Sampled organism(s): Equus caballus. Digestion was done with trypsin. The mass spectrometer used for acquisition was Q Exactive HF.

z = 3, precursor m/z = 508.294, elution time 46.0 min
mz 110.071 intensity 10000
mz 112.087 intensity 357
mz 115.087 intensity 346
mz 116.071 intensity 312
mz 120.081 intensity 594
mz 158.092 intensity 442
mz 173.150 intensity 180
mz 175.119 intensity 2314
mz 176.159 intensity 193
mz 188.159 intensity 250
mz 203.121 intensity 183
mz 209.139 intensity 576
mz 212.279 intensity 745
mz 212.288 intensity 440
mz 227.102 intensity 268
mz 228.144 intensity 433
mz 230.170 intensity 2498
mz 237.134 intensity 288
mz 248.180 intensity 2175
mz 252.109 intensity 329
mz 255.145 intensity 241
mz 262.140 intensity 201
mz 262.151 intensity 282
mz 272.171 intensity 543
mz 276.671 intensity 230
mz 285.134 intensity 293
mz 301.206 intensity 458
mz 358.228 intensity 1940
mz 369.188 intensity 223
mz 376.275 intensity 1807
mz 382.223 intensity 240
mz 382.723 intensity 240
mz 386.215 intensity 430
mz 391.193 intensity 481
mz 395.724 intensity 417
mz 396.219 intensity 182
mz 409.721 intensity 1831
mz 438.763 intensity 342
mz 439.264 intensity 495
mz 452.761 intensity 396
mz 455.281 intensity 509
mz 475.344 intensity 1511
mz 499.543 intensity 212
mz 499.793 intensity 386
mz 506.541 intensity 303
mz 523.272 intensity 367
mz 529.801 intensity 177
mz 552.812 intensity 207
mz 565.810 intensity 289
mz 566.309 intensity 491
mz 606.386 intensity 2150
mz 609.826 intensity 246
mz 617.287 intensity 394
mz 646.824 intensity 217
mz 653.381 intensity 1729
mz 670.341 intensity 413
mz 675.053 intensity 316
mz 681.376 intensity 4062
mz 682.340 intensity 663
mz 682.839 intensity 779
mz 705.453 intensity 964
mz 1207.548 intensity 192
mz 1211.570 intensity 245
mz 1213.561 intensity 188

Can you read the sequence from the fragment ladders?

The 3+ precursor ion, m/z 508.294, has neutral mass 1521.860 Da.

y ions read from the C-terminal end; the starting point is water plus a proton (19.018):
y1 376.275: +357.257 = K(+229.16)
y2 475.344: +99.069 = V
y3 606.386: +131.042 = M
y4 705.453: +99.067 = V
Gap from the last y ion to MH+: 817.41 = a gap of unknown composition

b series from the N-terminal end, starting value H+ (1.007):
b1 301.206: +300.199 = A with the terminal +229.16
b2 358.228: +57.022 = G
b3 455.281: +97.053 = P
b5 681.376: +226.095 = possibly E + P

b 681.376 plus y 705.453 differs from the neutral mass plus two protons by 137.05 = H

Combined: (tmt)-AGP[226.095 Da]HVMVK(tmt). These steps give only the mass of each gap.

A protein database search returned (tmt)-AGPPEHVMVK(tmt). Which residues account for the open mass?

The gap of 226.095 is PE, calculated 226.095.
Peptide mass: 1521.874 Da (calculated).

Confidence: 0.99
Marked peaks:
imm. H	110.071
b5	681.376
intact tag	230.170
y3	606.386
b2	358.228
b6²⁺	409.721
y1	376.275
a5	653.381
y2	475.344
y4	705.453
internal HV-CO	209.139
b3	455.281
b1	301.206
internal HV	237.134
internal PE	227.102